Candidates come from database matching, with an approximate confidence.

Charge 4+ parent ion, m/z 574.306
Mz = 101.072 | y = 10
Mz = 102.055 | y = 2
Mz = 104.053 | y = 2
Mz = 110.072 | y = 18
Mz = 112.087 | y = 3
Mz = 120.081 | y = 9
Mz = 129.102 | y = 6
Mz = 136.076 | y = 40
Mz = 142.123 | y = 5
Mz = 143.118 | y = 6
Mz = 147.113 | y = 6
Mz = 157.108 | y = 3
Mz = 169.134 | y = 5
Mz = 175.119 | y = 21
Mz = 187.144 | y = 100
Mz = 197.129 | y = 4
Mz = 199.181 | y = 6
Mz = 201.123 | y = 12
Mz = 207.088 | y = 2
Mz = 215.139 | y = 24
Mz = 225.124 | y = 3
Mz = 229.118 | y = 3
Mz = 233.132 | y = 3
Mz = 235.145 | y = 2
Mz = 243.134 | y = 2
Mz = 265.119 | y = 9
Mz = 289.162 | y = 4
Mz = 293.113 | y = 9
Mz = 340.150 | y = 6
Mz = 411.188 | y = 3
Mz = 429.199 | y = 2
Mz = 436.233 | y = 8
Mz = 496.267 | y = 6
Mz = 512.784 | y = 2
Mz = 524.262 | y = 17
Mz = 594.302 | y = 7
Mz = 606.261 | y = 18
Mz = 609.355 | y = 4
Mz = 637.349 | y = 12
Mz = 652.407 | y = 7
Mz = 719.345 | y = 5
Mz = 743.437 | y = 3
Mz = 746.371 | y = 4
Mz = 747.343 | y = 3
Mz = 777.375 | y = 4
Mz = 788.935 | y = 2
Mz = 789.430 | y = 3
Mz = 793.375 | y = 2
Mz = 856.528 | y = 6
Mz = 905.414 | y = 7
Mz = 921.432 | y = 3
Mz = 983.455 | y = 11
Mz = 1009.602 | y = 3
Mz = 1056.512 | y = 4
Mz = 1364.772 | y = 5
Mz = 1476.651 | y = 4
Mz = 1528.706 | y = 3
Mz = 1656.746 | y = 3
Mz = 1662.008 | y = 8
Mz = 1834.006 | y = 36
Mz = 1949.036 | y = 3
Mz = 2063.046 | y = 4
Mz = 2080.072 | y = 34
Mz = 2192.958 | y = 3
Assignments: 175.119: y1 +R, 512.784: y8^2, 1364.772: y11 +ILN, 788.935: y13^2 +PD, 1834.006: y15 +TR, 1949.036: y16 +D, 2080.072: y17 +M, 215.139: b2 +TL, 157.108: y1-H2O, 2063.046: y17-NH3, 197.129: b2-H2O, 187.144: a2, 201.123: TV internal, 225.124: IE-H2O internal, 229.118: DI internal, 243.134: IE internal, 102.055: E immonium, 104.053: M immonium, 110.072: H immonium, 112.087: R-NH3 immonium, 789.430: y13^2+i
Candidate: TLMDTRPDILNHNIETVRR (90%)
Elemental formula: C96H164N32O31S | Bonds covered: 7 of 18 | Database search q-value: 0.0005 | Source protein: Lipoyl synthase (lipA, O32129) | Protein positions: 154-172 | Neutral mass: 2293.195 Da

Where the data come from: The specimen is from Bacillus subtilis subsp. subtilis str. 168. Recorded for this sample: strain: 168. Digestion of the proteins employed trypsin. Spectra from Q Exactive.